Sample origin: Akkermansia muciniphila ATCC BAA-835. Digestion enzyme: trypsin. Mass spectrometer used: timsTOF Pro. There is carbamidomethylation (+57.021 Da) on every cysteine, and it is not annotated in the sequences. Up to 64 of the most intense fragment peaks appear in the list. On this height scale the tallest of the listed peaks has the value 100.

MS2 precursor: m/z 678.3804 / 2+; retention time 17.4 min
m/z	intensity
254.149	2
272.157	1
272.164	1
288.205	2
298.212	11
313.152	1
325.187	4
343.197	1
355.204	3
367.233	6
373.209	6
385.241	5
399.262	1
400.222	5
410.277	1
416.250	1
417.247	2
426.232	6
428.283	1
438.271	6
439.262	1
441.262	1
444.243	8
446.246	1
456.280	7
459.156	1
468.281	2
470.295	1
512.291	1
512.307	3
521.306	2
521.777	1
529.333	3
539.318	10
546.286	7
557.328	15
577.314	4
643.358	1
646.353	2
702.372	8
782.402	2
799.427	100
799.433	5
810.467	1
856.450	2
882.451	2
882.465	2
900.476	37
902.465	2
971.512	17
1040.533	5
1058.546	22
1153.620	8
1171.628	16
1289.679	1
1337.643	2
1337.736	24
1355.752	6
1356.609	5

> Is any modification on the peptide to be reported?
No, there is none to report.

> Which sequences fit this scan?
ALLSATPGVEEIR - 99%

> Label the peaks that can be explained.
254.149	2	int(PGV)
272.157	1	int(LSA)
272.164	1	?
288.205	2	y2
298.212	11	b3
313.152	1	?
325.187	4	?
343.197	1	?
355.204	3	?
367.233	6	b4-H2O
373.209	6	int(LSAT)
385.241	5	b4
399.262	1	?
400.222	5	y7++
410.277	1	?
416.250	1	?
417.247	2	y3
426.232	6	?
428.283	1	a5
438.271	6	b5-H2O
439.262	1	?
441.262	1	?
444.243	8	?
446.246	1	?
456.280	7	b5
459.156	1	?
468.281	2	?
470.295	1	?
512.291	1	?
512.307	3	?
521.306	2	?
521.777	1	?
529.333	3	a6
539.318	10	b6-H2O
546.286	7	y4
557.328	15	b6
577.314	4	y11-H2O++
643.358	1	?
646.353	2	?
702.372	8	y6
782.402	2	y7-NH3
799.427	100	?
799.433	5	y7
810.467	1	b9
856.450	2	?
882.451	2	?
882.465	2	y8-H2O
900.476	37	y8
902.465	2	?
971.512	17	y9
1040.533	5	y10-H2O
1058.546	22	y10
1153.620	8	y11-H2O
1171.628	16	y11
1289.679	1	?
1337.643	2	?
1337.736	24	?
1355.752	6	p
1356.609	5	?

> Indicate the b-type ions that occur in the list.
b3, b4, b5, b6 and b9.